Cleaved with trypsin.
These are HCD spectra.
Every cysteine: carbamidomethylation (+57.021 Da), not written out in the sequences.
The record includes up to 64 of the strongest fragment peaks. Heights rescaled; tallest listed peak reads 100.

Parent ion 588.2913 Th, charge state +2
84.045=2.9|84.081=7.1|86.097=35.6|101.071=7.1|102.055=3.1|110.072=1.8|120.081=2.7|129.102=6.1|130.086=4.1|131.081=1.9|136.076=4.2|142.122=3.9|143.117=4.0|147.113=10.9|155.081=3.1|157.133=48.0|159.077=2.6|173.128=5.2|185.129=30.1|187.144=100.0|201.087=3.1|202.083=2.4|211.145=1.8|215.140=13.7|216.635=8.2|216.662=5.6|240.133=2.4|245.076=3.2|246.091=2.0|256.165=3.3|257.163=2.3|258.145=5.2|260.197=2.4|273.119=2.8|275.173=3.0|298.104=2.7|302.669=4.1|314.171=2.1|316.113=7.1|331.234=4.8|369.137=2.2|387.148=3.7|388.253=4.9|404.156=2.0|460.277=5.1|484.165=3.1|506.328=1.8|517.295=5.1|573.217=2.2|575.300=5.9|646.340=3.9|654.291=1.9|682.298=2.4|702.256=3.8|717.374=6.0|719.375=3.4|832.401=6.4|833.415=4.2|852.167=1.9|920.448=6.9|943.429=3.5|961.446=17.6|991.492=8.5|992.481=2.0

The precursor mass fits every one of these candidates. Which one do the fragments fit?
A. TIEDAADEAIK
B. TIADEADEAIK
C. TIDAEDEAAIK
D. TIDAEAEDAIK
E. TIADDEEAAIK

TIEDAADEAIK (A). b and y ions matched: 10 for A, 8 for B, 6 for C, 7 for D and 5 for E.

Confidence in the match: 99%
Peak annotations: 147.113 is y1 | 260.197 is y2 | 331.234 is y3 | 460.277 is y4 | 575.300 is y5 | 646.340 is y6 | 717.374 is y7 | 832.401 is y8 | 961.446 is y9 | 215.140 is b2 | 129.102 is y1-H2O | 130.086 is y1-NH3 | 943.429 is y9-H2O | 187.144 is a2 | 201.087 is internal EA | 245.076 is internal ED | 298.104 is internal EDA-H2O | 314.171 is internal EAI | 316.113 is internal EDA | 387.148 is internal EDAA | 84.045 is imm E-H2O | 84.081 is imm K-NH3 | 86.097 is imm L/I | 102.055 is imm E
Probable second peptide in the scan: ALASNMAELQK [z=2] - 185.129 is b2 | 256.165 is b3 | 275.173 is y2 | 388.253 is y3 | 517.295 is y4 | 719.375 is y6 | 833.415 is y7 | 920.448 is y8 | 991.492 is y9